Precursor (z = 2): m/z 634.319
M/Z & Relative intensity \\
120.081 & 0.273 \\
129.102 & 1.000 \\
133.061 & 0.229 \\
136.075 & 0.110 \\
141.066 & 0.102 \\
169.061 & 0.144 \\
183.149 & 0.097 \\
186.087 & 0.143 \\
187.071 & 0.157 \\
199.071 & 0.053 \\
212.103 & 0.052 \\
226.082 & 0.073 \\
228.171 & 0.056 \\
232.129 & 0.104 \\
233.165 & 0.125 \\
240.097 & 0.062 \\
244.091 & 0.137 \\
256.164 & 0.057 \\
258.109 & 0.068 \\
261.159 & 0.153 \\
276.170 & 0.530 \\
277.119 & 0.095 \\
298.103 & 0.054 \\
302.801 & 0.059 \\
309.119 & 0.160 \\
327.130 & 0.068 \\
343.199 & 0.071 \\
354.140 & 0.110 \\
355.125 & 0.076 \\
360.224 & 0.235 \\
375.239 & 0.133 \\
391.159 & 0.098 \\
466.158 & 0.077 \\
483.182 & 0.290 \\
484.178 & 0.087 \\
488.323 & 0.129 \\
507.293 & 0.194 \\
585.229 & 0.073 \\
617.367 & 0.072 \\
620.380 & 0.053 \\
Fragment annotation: y1 +N = 133.061; y2 +V = 232.129; y3 +K = 360.224; y4 +F = 507.293; y5 +L = 620.380; b2 +EG = 187.071; b3 +A = 258.109; y3-17 = 343.199; b2-18 = 169.061; b3-18 = 240.097; b4-18 = 354.140; b4-17 = 355.125; b5-18 = 483.182; int(FKV) = 375.239; int(NEF) = 391.159; int(LFKV) = 488.323; imm. F = 120.081
Best hit: EGANEFLFKVN
Reliability: probable, 85%
Also possible: EGANEFIFKVN [outside chance, 15%]
Modifications: none | Calculated monoisotopic mass: 1266.6245 Da | Matched intensity: 41% | Specificity: one end was not made by the enzyme | Residues whose order the peaks leave open: E1-G2, N4-F6

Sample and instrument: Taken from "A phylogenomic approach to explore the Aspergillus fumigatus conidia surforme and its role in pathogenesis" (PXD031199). Sample conditions: material: conidial surface peptides (trypsin shaving); medium: potato dextrose agar. Proteins were subjected to digestion with trypsin. The mass spectrometer used for acquisition was Q Exactive HF.